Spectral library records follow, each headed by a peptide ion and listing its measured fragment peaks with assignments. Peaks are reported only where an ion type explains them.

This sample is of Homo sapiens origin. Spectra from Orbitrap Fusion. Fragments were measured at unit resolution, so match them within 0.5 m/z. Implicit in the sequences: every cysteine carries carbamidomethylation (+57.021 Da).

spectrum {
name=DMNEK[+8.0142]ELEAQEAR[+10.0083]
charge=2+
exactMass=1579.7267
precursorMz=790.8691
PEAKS
185.1: 202 y1
219.1: 400 a2
247.1: 197 b2
256.1: 317 y2
361.1: 194 b3
385.2: 98 y3
490.2: 133 b4
513.2: 138 y4
546.3: 248 y9++
584.3: 403 y5
585.3: 120 y5 isotope
713.3: 397 y6
714.3: 215 y6 isotope
733.3: 97 y12++
755.3: 116 b6
782.1: 200 p-H2O++
826.4: 770 y7
827.4: 388 y7 isotope
937.4: 155 y8-H2O
955.4: 999 y8
956.4: 618 y8 isotope
1091.5: 569 y9
1092.5: 272 y9 isotope
1220.5: 188 y10
1221.5: 117 y10 isotope
1334.5: 111 y11
}
Chance of being right: 0.99

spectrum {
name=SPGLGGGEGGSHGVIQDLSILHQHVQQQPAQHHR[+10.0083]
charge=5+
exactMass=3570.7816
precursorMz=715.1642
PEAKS
157.1: 326 a2
185.1: 402 y1 or b2
242.1: 582 b3
327.2: 339 a4
355.2: 171 b4
378.2: 322 y6++
459.3: 186 y3
587.4: 170 y4
658.3: 145 y5
711.6: 186 p-H2O^5
753.6: 233 b17++
755.4: 999 y6
756.4: 343 y6 isotope
844.5: 248 b19-H2O++
860.8: 141 y22+++
877.7: 253 y14++
883.4: 156 y7
965.4: 170 a12
973.4: 158 y26+++
977.7: 418 y16++
1011.5: 182 y8
1034.2: 140 y17++
1073.4: 338 y30+++
1091.7: 168 y18++
1139.5: 132 y9
1262.5: 541 b15
}
Chance of being right: 0.99

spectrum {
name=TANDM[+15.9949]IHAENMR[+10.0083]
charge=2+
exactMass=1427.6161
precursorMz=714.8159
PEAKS
145.1: 230 a2
155.0: 149 b2-H2O
173.1: 250 b2
185.0: 192 y1
384.2: 222 b4-H2O or y6++
402.1: 103 b4
430.2: 189 y3
514.2: 178 y8++
541.2: 96 y4-H2O
559.2: 244 y4
612.2: 144 y5-H2O
630.2: 654 y5
631.3: 189 y5 isotope
664.4: 157 y11++
705.7: 223 p-H2O++
767.3: 999 y6
768.3: 323 y6 isotope
880.4: 337 y7
881.4: 153 y7 isotope
}
Chance of being right: 0.99

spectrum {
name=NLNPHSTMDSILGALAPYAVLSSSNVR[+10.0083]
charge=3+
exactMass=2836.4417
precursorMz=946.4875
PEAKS
185.0: 70 y1
228.1: 62 b2
284.2: 59 y2
332.1: 112 b6++
572.3: 71 y5
659.4: 142 y6
660.4: 57 y6 isotope
662.4: 42 b12++
690.9: 113 b13++
726.5: 68 b14++
772.4: 165 y7
773.4: 56 y7 isotope
871.4: 102 y8
872.4: 56 y8 isotope
942.5: 120 y9
943.5: 56 y9 isotope
1079.4: 70 b10-H2O
1097.4: 131 b10
1098.4: 67 b10 isotope
1105.5: 65 y10
1184.6: 55 y11-H2O
1192.5: 87 b11-H2O
1202.6: 999 y11
1203.6: 583 y11 isotope
1210.5: 71 b11
1211.5: 56 b11 isotope
1273.6: 229 y12
1274.6: 126 y12 isotope
1323.6: 50 b12
1386.6: 58 y13
1387.7: 55 y13 isotope
1451.7: 60 b14
1452.6: 41 b14 isotope
1514.7: 42 y15
}
Chance of being right: 0.99